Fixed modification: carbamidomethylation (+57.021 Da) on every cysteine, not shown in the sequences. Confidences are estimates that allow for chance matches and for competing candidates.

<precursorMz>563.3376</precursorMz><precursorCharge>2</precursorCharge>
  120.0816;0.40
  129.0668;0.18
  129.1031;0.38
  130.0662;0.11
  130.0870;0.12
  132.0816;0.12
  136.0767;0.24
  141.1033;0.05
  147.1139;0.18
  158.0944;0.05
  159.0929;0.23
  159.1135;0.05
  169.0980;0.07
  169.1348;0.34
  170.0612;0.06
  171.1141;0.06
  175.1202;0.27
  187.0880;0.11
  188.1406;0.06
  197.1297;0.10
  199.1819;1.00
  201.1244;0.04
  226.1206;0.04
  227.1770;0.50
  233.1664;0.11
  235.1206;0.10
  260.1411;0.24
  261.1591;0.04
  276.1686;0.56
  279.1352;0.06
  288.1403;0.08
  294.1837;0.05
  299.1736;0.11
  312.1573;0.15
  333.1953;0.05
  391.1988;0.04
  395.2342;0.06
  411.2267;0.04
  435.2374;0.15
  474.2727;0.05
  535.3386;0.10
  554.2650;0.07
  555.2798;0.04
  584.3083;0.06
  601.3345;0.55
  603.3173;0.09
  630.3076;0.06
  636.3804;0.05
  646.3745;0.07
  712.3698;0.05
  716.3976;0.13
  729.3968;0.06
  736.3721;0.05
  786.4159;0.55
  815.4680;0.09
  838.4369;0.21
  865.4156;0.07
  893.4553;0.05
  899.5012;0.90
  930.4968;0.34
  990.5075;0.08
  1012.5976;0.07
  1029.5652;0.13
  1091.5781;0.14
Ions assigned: y1 175.1202, y2 276.1686, y3 391.1988, y5 601.3345, y6 729.3968, y7 786.4159, y8 899.5012, b2 227.1770, y1-NH3 158.0944, y5-NH3 584.3083, y6-NH3 712.3698, a2 199.1819, int LG 171.1141, int QP 226.1206, int LGQ 299.1736
Candidate peptides:
- IILGQPLDTR, 99%
Matched intensity: 45% | Backbone bonds with an ion: 7 of 9 | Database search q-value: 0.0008 | Protein's organism: Bombyx mori | Observed mass: 1124.661 Da

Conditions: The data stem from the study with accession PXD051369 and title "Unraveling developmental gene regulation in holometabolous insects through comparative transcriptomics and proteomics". Organism of origin: Bombyx mori. Conditions of this sample: material: whole animal; time: egg, freshly laid (white); stage: egg. The peptides result from digestion with trypsin. Peptides were fragmented with HCD and the spectra were recorded on Orbitrap Exploris 480.